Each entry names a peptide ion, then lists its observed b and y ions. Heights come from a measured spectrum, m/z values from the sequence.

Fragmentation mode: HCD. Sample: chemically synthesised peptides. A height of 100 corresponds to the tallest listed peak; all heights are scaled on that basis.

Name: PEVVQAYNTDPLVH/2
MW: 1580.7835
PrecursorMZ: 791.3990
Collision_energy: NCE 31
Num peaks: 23
156.0768 69 y1+
227.1026 96 b2+
255.1452 25 y2+
326.1711 100 b3+
368.2292 2 y3+
425.2395 28 b4+
465.2820 72 y4+
553.2980 13 b5+
580.3090 7 y5+
624.3351 15 b6+
681.3566 7 y6+
787.3985 6 b7+
795.3995 12 y7+
901.4414 2 b8+
958.4629 18 y8+
1002.4891 5 b9+
1029.5000 20 y9+
1117.5160 11 b10+
1157.5586 12 y10+
1256.6270 13 y11+
1327.6528 2 b12+
1355.6954 6 y12+
1426.7213 1 b13+

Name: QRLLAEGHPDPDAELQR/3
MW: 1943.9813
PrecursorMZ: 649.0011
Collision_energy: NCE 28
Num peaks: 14
414.7141 24 y7++
453.2512 47 b8++
520.7540 41 y9++
559.2911 88 b10++
616.3413 18 y5+
617.7942 12 y11++
665.3309 12 b12++
711.4148 18 b6+
765.3708 6 b14++
768.4363 41 b7+
828.4210 100 y7+
905.4952 53 b8+
943.4479 12 y8+
1040.5007 53 y9+

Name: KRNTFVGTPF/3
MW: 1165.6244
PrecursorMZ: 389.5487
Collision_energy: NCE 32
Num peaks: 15
166.0863 37 y1+
250.6506 3 b4++
263.1390 100 y2+
285.2033 2 b2+
324.1848 14 b5++
373.7190 13 b6++
399.2463 3 b3+
402.2298 12 b7++
452.7536 19 b8++
500.2939 7 b4+
501.2800 3 b9++
647.3624 22 b5+
746.4308 11 b6+
803.4523 27 b7+
904.4999 1 b8+

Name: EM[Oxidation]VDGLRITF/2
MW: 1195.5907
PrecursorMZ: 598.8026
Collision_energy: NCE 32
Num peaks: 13
166.0863 29 y1+
267.1339 17 y2+
277.0853 28 b2+
376.1537 2 b3+
516.2631 2 b9++
534.2813 2 y9++
536.3191 21 y4+
649.4032 8 y5+
706.4246 84 y6+
817.3873 3 b7+
821.4516 100 y7+
920.5200 90 y8+
1031.5190 3 b9+

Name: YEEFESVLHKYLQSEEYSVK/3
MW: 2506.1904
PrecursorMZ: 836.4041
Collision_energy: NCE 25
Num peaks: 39
147.1128 6 y1+
246.1812 3 y2+
293.1132 56 b2+
333.2133 4 y3+
422.1558 24 b3+
496.2766 6 y4+
569.2242 6 b4+
625.3192 3 y5+
631.8062 3 b10++
687.3510 10 y11++
698.2668 4 b5+
713.3379 6 b11++
754.3618 3 y6+
755.8804 17 y12++
769.8799 8 b12++
785.2988 2 b6+
812.4225 19 y13++
833.9092 5 b13++
841.3938 13 y7+
861.9567 10 y14++
877.4252 1 b14++
884.3672 1 b7+
905.4727 38 y15++
969.4524 14 y8+
969.9940 38 y16++
997.4513 1 b8+
1006.4678 5 b16++
1043.5282 46 y17++
1082.5364 10 y9+
1108.0496 100 y18++
1131.5155 4 b18++
1134.5103 3 b9+
1172.5708 26 y19++
1181.0497 1 b19++
1245.5997 11 y10+
1262.6052 1 b10+
1373.6947 5 y11+
1510.7537 3 y12+
1623.8376 2 y13+

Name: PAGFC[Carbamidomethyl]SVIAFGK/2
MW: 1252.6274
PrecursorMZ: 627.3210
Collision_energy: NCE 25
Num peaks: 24
147.1128 10 y1+
169.0972 52 b2+
204.1343 37 y2+
226.1186 21 b3+
351.2027 24 y3+
373.1870 25 b4+
422.2398 38 y4+
441.2311 1 y8++
514.7653 2 y9++
533.2177 15 b5+
535.3239 20 y5+
578.7946 11 y11++
620.2497 4 b6+
634.3923 8 y6+
719.3181 10 b7+
721.4243 26 y7+
832.4022 21 b8+
881.4550 54 y8+
903.4393 20 b9+
1028.5233 17 y9+
1050.5077 16 b10+
1085.5448 100 y10+
1107.5292 4 b11+
1156.5819 45 y11+

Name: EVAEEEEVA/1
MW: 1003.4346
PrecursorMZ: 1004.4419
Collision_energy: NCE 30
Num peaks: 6
229.1183 94 b2+
300.1554 51 b3+
429.1980 97 b4+
558.2406 96 b5+
687.2832 100 b6+
816.3257 46 b7+

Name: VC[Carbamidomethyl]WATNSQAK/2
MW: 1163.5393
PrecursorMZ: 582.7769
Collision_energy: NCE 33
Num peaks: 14
147.1128 8 y1+
218.1499 7 y2+
260.1064 74 b2+
346.2085 6 y3+
433.2405 13 y4+
446.1856 7 b3+
453.2274 2 y8++
517.2228 3 b4+
533.2427 13 y9++
547.2834 14 y5+
648.3311 40 y6+
719.3682 70 y7+
905.4476 100 y8+
1065.4781 6 y9+

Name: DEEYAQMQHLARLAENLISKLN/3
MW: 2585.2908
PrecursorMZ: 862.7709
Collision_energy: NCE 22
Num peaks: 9
828.8936 50 b14++
860.4968 50 y15++
990.0464 50 y17++
1006.9784 50 b17++
1025.5649 50 y18++
1063.5204 100 b18++
1107.0966 50 y19++
1171.0839 50 b20++
1171.6179 100 y20++

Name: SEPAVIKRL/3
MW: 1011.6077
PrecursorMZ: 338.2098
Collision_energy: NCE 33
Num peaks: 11
132.1019 1 y1+
217.0819 20 b2+
265.1947 4 y4++
288.2030 11 y2+
314.7289 6 y5++
350.2474 14 y6++
398.7738 14 y7++
416.2980 49 y3+
529.3820 71 y4+
628.4504 76 y5+
699.4875 100 y6+

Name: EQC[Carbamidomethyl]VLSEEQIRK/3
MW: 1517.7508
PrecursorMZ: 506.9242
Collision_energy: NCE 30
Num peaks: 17
147.1128 5 y1+
258.1085 6 b2+
303.2139 6 y2+
337.2032 5 y5++
401.7245 8 y6++
416.2980 7 y3+
418.1391 2 b3+
445.2405 66 y7++
501.7826 100 y8++
544.3566 12 y4+
551.3168 32 y9++
631.3321 57 y10++
673.3992 21 y5+
695.3614 2 y11++
802.4418 12 y6+
889.4738 44 y7+
1002.5579 25 y8+

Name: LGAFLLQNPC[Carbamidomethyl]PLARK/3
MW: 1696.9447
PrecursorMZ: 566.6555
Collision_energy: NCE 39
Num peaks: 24
147.1128 4 y1+
171.1128 79 b2+
242.1499 62 b3+
292.6976 3 y5++
303.2139 7 y2+
372.7129 5 y6++
374.2510 14 y3+
389.2183 29 b4+
421.2393 18 y7++
478.2607 6 y8++
487.3351 6 y4+
502.3024 15 b5+
542.2900 3 y9++
584.3879 98 y5+
598.8320 5 y10++
655.3741 2 y11++
743.4450 1 b7+
744.4185 16 y6+
841.4713 100 y7+
857.4880 1 b8+
955.5142 43 y8+
1083.5728 24 y9+
1196.6569 13 y10+
1309.7408 2 y11+

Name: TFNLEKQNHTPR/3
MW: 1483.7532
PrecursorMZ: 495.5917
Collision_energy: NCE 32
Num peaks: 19
175.1190 7 y1+
249.1234 20 b2+
255.6428 3 y4++
272.1717 24 y2+
363.1663 7 b3+
373.2194 18 y3+
376.6935 2 y6++
440.7410 20 y7++
488.2484 2 b8++
505.2623 29 y8++
510.2783 14 y4+
561.8044 39 y9++
607.3016 3 b10++
618.8258 100 y10++
624.3212 28 y5+
692.3600 18 y11++
752.3798 27 y6+
880.4748 19 y7+
1009.5174 16 y8+